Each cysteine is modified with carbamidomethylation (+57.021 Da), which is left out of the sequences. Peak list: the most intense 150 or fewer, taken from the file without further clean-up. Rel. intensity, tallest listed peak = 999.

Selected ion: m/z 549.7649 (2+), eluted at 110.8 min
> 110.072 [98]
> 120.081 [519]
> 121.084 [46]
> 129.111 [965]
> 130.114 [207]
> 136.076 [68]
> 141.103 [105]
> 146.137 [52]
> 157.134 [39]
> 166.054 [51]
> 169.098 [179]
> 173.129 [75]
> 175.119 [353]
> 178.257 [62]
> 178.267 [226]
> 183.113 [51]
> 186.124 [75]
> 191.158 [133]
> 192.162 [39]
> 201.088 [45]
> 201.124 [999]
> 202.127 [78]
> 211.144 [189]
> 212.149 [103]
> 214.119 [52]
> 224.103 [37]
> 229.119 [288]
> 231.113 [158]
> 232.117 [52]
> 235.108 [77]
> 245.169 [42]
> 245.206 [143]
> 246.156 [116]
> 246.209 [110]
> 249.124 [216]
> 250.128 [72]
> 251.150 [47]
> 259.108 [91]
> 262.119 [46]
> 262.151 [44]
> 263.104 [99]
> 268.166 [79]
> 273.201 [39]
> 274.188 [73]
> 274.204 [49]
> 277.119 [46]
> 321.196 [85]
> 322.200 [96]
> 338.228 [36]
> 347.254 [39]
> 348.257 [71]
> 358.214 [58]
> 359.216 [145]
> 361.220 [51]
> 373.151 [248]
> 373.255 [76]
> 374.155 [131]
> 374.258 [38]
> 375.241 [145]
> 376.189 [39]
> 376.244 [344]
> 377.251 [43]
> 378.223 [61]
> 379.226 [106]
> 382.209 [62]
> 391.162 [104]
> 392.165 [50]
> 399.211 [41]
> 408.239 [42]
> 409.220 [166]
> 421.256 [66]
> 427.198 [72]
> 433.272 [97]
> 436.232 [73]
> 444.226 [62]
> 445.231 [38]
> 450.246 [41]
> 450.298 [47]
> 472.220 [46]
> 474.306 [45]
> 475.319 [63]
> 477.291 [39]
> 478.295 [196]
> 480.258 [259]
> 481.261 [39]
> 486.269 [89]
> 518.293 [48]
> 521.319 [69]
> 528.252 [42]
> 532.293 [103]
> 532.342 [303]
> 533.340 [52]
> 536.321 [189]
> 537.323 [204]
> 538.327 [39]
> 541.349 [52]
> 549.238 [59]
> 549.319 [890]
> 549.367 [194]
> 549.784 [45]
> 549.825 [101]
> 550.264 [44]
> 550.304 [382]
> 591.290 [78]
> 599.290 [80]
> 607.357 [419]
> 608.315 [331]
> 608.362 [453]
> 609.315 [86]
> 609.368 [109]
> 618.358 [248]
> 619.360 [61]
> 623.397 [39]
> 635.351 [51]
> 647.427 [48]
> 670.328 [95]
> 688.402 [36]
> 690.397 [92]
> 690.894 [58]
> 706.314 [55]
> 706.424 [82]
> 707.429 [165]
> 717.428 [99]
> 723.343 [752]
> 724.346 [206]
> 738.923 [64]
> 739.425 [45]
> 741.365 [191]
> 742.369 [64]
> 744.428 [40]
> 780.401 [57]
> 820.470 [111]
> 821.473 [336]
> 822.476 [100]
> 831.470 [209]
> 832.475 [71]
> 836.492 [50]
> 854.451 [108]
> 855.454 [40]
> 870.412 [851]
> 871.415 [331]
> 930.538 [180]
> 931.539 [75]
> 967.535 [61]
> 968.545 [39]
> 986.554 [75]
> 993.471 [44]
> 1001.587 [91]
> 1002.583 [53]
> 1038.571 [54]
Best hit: DLFDQAYAR
Assignment confidence: high, 99%
PTMs: none; Formula: C49H71N13O16; Matched intensity: 29%; Bond coverage: 7 of 8; Species: Rhizobium etli; Residues the ladder does not order: D1-L2
Fragment ions: F immonium (120.081), F immonium isotope (121.084), Y immonium (136.076), y1 (175.119), a2 (201.124), a2 isotope (202.127), b2 (229.119), y2 (246.156), b3 (376.189), y3 (409.220), y7-NH3 2+ (427.198), y4 (480.258), y4 isotope (481.261), y5-NH3 (591.290), y5 (608.315), y5 isotope (609.315), y6-NH3 (706.314), y6 (723.343), y6 isotope (724.346), y7 (870.412), y7 isotope (871.415)
Another precursor seems to contribute: EFNVAYVVR (2+), giving y2 (274.188), b2 (277.119), y3 (373.255), b3 (391.162), y4 (536.321), y5 (607.357), y6 (706.424), y7 (820.470), y8 (967.535)

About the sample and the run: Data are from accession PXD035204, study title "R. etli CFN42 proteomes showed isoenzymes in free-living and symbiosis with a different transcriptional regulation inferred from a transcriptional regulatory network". Origin (species): Rhizobium etli CFN 42. Conditions of this sample: strain: CFN42; material: free-living cells; setting: free-living culture; time: 6 h growth; medium: minimal medium with ammonium chloride and succinate. Peptides were produced with trypsin as the protease. Peptides were fragmented with HCD and the spectra were recorded on LTQ.